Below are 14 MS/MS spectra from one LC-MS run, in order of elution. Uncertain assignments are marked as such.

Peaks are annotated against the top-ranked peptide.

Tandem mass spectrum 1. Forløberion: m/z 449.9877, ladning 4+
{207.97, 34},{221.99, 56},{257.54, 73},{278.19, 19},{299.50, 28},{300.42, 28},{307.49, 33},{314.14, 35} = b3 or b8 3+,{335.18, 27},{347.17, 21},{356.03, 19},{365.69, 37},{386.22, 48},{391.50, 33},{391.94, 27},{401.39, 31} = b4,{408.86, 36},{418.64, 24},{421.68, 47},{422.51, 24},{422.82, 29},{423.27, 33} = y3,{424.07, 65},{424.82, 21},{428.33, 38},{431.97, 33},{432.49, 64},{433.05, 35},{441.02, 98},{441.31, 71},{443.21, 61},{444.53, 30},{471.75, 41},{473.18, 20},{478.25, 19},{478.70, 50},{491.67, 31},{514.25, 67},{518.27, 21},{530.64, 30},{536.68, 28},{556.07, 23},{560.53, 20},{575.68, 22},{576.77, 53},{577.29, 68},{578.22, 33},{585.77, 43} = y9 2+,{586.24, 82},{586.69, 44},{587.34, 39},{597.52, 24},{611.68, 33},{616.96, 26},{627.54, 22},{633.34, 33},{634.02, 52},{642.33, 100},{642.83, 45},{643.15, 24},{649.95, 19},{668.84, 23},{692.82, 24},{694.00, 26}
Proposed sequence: ILSSEPRRSFSNEFK (possible)
Precursor neutral mass: 1795.922 Da

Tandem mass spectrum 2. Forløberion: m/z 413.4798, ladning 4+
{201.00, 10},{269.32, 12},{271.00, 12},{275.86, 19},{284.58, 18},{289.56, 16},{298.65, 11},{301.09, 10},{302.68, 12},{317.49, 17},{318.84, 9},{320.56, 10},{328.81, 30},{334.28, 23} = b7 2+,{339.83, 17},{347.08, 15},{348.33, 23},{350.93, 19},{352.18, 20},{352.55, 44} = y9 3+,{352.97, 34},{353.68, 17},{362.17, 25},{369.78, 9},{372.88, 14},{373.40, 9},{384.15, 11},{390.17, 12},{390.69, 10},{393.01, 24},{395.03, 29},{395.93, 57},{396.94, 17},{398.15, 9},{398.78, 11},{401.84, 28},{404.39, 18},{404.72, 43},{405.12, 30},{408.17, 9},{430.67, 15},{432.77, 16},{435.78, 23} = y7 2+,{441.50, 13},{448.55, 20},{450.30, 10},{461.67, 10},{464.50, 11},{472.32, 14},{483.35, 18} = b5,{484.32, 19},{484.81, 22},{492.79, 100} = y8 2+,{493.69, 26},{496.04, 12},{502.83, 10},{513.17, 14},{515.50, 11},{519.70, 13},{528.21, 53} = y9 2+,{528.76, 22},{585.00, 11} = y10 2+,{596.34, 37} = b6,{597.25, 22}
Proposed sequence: AANILIANNPHVFEK (probable)
Precursor neutral mass: 1649.890 Da

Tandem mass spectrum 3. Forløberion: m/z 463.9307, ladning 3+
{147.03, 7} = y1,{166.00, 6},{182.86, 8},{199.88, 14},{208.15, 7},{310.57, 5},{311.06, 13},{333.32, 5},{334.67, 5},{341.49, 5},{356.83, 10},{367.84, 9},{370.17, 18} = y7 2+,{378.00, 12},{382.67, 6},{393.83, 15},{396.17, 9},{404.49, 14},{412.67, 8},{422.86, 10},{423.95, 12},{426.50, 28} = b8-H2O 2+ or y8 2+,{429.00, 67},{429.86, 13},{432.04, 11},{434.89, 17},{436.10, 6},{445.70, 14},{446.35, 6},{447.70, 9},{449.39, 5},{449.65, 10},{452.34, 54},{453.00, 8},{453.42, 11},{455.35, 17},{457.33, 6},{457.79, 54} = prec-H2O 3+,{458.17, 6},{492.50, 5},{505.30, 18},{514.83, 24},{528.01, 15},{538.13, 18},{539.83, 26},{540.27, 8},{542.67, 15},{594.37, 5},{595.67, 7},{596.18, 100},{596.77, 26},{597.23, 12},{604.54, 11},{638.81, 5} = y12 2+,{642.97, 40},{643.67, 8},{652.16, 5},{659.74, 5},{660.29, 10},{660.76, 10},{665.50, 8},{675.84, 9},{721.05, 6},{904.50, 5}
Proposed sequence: LVLVLNC(cam)GSSSLK (probable)
Precursor neutral mass: 1388.770 Da

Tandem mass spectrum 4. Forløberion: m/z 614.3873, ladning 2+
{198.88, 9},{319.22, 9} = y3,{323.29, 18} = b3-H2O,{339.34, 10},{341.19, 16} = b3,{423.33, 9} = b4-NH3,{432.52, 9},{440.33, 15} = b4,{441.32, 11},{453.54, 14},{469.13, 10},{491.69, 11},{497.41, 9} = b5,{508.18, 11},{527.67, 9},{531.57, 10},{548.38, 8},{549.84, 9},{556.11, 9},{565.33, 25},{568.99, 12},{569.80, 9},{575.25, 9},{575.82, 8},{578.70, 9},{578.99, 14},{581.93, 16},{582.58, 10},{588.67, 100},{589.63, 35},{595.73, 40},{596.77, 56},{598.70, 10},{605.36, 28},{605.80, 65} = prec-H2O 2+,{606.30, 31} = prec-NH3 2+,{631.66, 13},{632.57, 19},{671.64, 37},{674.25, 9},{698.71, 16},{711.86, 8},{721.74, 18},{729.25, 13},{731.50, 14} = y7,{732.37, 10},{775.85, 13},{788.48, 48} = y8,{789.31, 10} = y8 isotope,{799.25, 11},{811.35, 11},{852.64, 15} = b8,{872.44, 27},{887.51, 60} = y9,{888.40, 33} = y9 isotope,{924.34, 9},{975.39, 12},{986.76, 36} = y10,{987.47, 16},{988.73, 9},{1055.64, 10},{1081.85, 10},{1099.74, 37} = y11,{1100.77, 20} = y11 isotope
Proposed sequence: KLVVGLEIGTAK (confident)
Precursor neutral mass: 1226.760 Da

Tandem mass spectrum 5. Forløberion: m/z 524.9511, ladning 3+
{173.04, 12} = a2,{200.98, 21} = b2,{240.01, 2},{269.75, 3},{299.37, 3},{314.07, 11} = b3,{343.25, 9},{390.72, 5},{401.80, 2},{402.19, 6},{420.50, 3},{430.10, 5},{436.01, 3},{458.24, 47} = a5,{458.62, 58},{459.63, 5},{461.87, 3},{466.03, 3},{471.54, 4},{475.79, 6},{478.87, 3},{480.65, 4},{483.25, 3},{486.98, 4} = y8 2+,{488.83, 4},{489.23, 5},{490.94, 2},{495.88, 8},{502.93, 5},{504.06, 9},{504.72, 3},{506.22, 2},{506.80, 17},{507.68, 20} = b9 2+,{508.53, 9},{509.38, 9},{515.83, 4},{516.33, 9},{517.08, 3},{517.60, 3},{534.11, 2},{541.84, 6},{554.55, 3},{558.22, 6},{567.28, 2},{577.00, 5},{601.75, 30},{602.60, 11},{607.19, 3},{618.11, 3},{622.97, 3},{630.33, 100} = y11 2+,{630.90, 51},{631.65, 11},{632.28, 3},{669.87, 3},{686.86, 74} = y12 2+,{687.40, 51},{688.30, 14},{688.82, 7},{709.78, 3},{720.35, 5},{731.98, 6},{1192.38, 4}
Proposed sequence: AELTADLIWLSANR (likely)
Precursor neutral mass: 1571.831 Da

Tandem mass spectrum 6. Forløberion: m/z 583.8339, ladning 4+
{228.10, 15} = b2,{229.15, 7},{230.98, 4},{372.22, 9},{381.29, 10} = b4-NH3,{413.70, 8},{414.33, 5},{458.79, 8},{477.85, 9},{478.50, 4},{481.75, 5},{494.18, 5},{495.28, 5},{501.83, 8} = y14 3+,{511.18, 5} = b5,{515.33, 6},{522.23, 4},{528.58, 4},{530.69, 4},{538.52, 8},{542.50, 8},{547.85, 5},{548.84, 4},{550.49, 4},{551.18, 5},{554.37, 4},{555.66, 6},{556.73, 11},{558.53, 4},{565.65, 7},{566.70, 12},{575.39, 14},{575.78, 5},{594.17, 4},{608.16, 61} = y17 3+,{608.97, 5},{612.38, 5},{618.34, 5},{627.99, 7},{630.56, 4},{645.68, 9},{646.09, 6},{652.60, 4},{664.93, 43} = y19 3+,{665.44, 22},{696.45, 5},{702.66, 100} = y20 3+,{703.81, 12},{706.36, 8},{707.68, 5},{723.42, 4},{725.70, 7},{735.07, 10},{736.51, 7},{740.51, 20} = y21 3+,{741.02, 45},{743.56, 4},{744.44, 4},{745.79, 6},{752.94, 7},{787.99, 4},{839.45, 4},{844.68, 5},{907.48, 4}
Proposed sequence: INLGIGVYKDETGKTPVLTSVK (probable)
Precursor neutral mass: 2331.306 Da

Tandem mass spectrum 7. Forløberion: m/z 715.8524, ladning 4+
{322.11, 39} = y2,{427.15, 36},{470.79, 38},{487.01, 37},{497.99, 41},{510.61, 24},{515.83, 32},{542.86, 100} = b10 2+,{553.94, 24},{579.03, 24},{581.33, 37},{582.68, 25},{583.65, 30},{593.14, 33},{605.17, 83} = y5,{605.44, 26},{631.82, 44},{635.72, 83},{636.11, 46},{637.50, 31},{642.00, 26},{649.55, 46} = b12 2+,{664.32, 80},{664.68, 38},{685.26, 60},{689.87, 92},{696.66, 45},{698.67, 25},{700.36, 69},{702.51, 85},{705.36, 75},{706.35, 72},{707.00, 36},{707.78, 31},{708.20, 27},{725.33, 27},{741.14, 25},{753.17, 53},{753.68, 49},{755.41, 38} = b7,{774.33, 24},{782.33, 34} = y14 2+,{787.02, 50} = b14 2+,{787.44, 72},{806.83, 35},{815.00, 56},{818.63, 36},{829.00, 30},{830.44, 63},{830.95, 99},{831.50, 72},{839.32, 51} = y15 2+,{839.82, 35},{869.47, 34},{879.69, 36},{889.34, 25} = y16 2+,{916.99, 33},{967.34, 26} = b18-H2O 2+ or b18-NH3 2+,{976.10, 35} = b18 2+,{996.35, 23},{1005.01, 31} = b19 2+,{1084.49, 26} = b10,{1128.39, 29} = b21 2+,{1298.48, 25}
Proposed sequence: KVLIEATSNQVNQFGGYTGM(ox)TPADFR (probable)
Precursor neutral mass: 2859.380 Da

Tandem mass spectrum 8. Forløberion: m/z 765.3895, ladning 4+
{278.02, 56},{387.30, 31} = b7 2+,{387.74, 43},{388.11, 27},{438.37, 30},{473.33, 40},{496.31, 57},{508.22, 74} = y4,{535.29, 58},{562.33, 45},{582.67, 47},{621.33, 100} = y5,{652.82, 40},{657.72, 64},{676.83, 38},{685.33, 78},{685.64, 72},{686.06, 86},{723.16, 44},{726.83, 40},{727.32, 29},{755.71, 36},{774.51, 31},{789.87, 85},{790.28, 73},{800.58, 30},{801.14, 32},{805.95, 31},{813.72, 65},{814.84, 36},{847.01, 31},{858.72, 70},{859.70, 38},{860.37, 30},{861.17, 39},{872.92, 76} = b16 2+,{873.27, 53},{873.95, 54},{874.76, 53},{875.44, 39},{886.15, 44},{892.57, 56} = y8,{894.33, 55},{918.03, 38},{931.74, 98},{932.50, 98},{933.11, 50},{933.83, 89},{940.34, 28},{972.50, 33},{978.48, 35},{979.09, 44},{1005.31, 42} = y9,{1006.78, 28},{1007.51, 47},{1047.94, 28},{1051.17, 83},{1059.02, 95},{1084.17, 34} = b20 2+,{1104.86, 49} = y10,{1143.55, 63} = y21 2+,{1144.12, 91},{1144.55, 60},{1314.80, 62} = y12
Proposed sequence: HKAGEHIGIC(cam)SVC(cam)SAHPLVIEAALAFDR (probable)
Precursor neutral mass: 3057.529 Da

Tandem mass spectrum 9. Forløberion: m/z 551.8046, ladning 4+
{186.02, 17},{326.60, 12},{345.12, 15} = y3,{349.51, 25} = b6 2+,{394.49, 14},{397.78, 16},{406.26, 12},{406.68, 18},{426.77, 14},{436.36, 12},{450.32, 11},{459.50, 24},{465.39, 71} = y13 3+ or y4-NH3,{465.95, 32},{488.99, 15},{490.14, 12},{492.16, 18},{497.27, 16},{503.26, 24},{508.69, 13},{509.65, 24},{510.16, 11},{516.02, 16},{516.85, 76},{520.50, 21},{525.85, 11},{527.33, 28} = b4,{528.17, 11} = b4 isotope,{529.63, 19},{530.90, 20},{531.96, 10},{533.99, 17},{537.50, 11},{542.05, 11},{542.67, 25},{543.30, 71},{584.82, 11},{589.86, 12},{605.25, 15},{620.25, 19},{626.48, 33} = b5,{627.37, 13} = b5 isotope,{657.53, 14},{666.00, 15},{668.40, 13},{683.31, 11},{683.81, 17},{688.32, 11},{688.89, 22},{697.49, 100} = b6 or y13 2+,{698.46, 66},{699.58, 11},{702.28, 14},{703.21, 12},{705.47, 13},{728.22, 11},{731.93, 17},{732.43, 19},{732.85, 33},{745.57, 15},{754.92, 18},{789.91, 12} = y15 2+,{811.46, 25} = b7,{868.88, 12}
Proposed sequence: RWLAVANPSLSAVLDEHLGR (probable)
Precursor neutral mass: 2203.189 Da

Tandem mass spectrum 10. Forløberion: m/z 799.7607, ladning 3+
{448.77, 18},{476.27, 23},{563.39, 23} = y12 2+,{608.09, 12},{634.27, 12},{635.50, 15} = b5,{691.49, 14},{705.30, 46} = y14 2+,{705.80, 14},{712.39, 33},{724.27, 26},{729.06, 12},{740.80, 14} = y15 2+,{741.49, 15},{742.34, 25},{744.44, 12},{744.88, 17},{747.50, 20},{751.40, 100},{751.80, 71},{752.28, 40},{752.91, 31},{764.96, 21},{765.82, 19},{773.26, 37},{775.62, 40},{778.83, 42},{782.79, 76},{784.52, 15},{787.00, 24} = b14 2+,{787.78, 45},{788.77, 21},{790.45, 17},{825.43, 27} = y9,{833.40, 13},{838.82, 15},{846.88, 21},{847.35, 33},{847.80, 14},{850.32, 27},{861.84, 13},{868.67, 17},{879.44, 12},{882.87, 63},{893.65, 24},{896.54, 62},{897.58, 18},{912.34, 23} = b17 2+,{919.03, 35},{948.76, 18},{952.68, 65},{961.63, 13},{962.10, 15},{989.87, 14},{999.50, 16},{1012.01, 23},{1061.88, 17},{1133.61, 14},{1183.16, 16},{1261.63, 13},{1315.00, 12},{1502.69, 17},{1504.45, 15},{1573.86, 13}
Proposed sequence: LAFFRDAPAPWQATPPGGAVSLK (possible); else HIYAQVIAPNGSEVLVAASTVEK isolated at M+1 (unlikely); else LAFFRDAPAPWQTAPPGGAVSLK (unlikely)
Precursor neutral mass: 2396.260 Da

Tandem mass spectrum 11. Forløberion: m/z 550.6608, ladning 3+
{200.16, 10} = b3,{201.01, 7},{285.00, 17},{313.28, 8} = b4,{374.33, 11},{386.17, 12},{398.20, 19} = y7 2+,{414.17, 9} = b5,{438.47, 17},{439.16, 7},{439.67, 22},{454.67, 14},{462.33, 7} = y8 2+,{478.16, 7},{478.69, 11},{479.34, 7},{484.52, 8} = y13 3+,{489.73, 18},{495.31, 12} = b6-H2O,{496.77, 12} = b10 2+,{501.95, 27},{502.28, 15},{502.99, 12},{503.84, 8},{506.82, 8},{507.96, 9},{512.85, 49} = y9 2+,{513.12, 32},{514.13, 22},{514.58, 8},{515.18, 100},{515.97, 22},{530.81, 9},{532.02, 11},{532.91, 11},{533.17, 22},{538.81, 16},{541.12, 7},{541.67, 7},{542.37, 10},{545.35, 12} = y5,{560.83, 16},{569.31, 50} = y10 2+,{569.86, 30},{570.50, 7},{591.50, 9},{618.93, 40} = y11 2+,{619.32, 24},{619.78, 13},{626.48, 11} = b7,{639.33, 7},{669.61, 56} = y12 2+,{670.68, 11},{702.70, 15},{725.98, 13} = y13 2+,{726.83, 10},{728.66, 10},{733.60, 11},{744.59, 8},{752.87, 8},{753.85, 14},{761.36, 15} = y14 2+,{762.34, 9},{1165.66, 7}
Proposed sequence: GAALTVLTQHLGLSLR (confident)
Precursor neutral mass: 1648.961 Da

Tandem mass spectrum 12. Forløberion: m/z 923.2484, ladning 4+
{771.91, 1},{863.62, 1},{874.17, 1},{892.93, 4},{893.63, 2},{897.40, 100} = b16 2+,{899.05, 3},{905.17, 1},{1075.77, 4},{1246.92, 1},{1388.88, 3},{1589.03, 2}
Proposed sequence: ERYIGVSGVLLKSDLYLTLGISGQIQHM(ox)VGGNGAK (possible)
Precursor neutral mass: 3688.964 Da

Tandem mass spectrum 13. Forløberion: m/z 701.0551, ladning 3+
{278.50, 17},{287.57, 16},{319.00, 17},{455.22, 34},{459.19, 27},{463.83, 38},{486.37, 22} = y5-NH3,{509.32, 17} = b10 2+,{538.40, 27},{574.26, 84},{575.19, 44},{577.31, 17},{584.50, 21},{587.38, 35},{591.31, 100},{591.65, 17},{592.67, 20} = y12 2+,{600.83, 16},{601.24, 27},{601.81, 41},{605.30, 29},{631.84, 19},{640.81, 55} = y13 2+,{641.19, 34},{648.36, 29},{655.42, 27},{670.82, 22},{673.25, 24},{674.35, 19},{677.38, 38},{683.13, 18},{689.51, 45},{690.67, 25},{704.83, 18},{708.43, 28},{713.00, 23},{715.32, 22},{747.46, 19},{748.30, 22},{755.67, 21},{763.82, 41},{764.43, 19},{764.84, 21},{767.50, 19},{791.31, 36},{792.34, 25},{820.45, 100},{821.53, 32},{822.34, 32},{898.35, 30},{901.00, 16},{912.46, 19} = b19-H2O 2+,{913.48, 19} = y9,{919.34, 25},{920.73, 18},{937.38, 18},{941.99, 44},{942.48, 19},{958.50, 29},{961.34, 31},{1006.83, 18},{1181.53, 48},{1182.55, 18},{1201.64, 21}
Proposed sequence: GLTSTITFPVGNIAPEGSVIK (possible)
Precursor neutral mass: 2100.143 Da

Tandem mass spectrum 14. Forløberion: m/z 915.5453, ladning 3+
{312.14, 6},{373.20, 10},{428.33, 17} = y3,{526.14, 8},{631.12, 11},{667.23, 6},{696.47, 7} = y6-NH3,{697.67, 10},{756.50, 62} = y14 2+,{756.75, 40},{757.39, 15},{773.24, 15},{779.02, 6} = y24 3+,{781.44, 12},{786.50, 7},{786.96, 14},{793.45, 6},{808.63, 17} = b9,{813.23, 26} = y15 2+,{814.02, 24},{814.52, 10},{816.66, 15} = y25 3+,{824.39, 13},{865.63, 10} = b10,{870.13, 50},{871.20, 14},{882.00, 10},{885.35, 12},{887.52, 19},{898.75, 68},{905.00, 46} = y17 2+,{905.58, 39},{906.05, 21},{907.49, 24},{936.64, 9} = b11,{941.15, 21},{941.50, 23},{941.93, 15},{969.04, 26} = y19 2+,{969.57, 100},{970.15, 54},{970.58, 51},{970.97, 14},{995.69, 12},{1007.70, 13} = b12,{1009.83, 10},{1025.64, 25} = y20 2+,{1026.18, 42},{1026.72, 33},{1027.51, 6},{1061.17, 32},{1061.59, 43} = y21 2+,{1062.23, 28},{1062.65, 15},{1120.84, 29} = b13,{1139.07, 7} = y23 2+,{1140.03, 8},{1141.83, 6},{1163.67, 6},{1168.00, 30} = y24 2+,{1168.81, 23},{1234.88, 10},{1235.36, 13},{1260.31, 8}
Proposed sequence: LLALGGVALGAAILPTPAFATLSTPRPR (probable)
Precursor neutral mass: 2743.614 Da

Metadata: Taxon: Escherichia coli. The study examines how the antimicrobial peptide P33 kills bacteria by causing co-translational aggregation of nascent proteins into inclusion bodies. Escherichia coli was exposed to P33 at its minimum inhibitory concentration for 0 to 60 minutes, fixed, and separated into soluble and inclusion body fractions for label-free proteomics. Experimental condition: material: cells. Enzyme used for proteolysis: trypsin. The instrument was LTQ Orbitrap Elite. MS2 resolution: low (0.5 m/z tolerance).